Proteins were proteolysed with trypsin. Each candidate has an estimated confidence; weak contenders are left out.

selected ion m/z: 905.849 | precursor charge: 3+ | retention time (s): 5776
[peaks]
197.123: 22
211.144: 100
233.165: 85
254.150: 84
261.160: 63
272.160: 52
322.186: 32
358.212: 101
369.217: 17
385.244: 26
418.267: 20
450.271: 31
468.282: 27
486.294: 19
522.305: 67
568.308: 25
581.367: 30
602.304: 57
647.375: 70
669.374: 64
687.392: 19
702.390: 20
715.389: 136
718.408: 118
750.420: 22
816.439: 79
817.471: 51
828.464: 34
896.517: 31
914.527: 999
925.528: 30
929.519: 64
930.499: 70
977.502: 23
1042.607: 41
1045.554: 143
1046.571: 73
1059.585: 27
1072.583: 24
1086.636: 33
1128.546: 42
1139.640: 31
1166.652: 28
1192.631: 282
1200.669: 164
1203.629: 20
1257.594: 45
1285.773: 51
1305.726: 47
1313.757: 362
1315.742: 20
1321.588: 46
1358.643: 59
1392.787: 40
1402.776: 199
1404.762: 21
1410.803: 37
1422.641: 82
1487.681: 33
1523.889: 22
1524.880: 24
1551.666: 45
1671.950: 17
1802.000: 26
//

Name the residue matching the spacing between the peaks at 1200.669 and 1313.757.
Measured gap 113.088 versus residue mass 113.084: a match to leucine or isoleucine (L/I).

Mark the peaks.
418.267 y4+ | 647.375 y6+ +TQ | 718.408 y7+ +A | 817.471 y8+ +V | 914.527 y9+ +P | 1045.554 y10+ +M | 1192.631 y11+ +F | 1305.726 y12+ +I | 1402.776 y13+ +P | 272.160 b3+ +ASI | 385.244 b4+ +L | 486.294 b5+ +T | 1086.636 b11+ | 1200.669 b12+ +N | 1313.757 b13+ +L | 1410.803 b14+ +P | 1523.889 b15+ +I | 1802.000 b17+ +FM | 896.517 y9-H2O+ | 254.150 b3-H2O+ | 468.282 b5-H2O+ | 581.367 b6-H2O+ | 1392.787 b14-H2O+ | 211.144 internal LP | 358.212 internal PIF | 568.308 internal PVATQA | 602.304 internal PHGPVN | 1524.880 b15+ M+1

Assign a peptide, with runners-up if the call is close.
ASILTLPHGPVNLPIFMPVATQASLK
Estimated confidence: high
Probably mixed in: LFETEM(ox)DNFFSLFR (2+, m/z 906.42): 261.160 b2+ | 322.186 y2+ | 522.305 y4+ | 669.374 y5+ | 816.439 y6+ | 1321.588 y10+ | 1422.641 y11+